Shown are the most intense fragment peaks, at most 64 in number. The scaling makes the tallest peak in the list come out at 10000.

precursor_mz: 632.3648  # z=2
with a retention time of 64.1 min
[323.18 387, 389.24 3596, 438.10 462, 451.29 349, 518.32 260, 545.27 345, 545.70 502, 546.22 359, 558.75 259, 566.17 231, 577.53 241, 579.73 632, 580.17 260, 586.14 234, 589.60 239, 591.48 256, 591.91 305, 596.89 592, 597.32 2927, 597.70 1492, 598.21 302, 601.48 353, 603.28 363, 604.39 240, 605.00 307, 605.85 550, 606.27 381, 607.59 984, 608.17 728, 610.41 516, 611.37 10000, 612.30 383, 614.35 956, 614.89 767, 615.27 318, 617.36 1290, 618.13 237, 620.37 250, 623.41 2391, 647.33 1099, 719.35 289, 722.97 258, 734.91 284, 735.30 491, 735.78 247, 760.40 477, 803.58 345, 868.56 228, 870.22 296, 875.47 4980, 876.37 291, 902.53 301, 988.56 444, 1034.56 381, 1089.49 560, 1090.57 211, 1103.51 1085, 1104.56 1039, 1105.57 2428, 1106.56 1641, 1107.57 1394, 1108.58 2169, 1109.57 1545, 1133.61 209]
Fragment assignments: 389.24 = y3 +LTR, 617.36 = y5 +LD, 902.53 = y8 +GVE, 518.32 = b3 +[TMTpro]-GGV, 647.33 = b4 +E, 760.40 = b5 +L, 875.47 = b6 +D, 988.56 = b7 +L, 623.41 = prec-18^2, 876.37 = b6 13C
Best hit: [TMTpro]-GGVELDLTR
ID confidence: near certain
Other candidates: none in contention
Mods: a TMTpro tag on the N-terminus | Molecular formula: C48[13C]7H95N13[15N]2O18 | Matched intensity: 26% | Bond coverage: 6 of 8 | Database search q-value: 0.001 | From protein: Phosphate regulon transcriptional regulatory protein PhoB (SphR) (KY5_7481, A0A291QLB7) | Location: 167-175 | Residues the ladder does not order: G2-V3, T8-R9

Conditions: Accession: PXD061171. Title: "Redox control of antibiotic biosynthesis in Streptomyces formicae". The sample analysed here came from Streptomyces formicae. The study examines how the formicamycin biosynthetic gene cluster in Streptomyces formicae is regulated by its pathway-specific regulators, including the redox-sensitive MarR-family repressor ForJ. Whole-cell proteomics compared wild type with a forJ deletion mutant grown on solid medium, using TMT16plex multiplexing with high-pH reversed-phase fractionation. The sample was digested using trypsin. Mass spectrometer: Orbitrap Eclipse. Fragmentation method: CID. Expect fragment mass errors of up to 0.5 m/z.